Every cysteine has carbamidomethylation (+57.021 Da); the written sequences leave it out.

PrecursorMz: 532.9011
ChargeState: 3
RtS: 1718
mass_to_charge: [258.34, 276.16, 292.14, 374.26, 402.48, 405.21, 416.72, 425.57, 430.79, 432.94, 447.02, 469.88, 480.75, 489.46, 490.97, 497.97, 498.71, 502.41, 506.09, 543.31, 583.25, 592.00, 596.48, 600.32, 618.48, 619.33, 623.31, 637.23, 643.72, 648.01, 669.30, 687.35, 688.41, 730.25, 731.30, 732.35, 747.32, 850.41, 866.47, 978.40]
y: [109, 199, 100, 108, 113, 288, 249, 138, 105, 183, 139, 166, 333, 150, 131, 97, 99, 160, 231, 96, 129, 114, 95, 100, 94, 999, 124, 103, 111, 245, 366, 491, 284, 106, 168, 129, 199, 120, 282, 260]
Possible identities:
1. (fo)-NRDEGSYQVDETR, probability 0.85
Theoretical neutral mass: 1595.6812 Da
Precursor mass error: +0.2 ppm
Matched intensity: 57%
Bond coverage: 7 of 12
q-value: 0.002
Neutral mass: 1595.681 Da
Stretches of unproven order: N1-E4, V9-D10, T12-R13
Fragment annotation: y2 = 276.16; y6(2+) = 374.26; y3 = 405.21; b7-18(2+) = 416.72; b7(2+) = 425.57; b8-18(2+) = 480.75; b4 = 543.31; b5-17 or y10-18(2+) = 583.25; b5 = 600.32; y5 = 619.33; b6-18 = 669.30; b6 = 687.35; b6 iso1 = 688.41; y6 = 747.32; b7 = 850.41; b8 = 978.40

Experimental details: The study covers Mus musculus and Rattus norvegicus. Proteins were proteolysed with trypsin. Fragment m/z values are accurate only to about 0.5.